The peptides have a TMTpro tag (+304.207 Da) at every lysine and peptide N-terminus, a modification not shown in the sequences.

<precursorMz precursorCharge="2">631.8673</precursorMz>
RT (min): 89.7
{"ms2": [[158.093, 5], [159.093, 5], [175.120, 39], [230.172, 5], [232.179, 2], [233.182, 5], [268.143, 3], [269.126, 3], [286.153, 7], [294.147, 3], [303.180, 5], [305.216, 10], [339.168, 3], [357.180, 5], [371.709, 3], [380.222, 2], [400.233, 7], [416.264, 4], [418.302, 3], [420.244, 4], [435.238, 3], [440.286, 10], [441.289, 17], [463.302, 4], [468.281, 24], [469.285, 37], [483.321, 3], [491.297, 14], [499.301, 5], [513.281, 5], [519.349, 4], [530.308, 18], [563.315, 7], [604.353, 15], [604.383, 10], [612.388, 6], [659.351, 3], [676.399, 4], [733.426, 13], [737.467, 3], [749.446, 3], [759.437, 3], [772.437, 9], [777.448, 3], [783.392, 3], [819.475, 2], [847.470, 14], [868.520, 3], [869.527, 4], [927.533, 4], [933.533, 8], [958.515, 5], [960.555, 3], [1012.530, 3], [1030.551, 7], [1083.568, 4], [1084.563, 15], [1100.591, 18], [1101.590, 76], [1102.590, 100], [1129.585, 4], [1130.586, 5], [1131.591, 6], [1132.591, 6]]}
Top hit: WIENLQR
Probability: 99%
Alternatives: none found
Intensity explained: 28%
Bonds covered: 6 of 6
Source protein: Ras/Rap GTPase-activating protein SynGAP (Syngap1, F6SEU4)
Species: Mus musculus
Fragment assignments: y1-NH3 at 158.093; Imm-W at 159.093; y1 at 175.120; y2-NH3 at 286.153; y2 at 303.180; whole tag at 305.216; int IEN-H2O at 339.168; int IEN at 357.180; y3 at 416.264; a1 at 463.302; b1 at 491.297; y4-NH3 at 513.281; y4 at 530.308; b2 at 604.383; y5 at 659.351; b3 at 733.426; y6 at 772.437; a4 at 819.475; b4 at 847.470; b5 at 960.555

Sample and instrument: The sample under study is from Mus musculus. The sample: run type: fraction series; material: hippocampus; fraction: 6. The digest was prepared with trypsin. Fragment spectra were generated by HCD and measured on Orbitrap Exploris 480.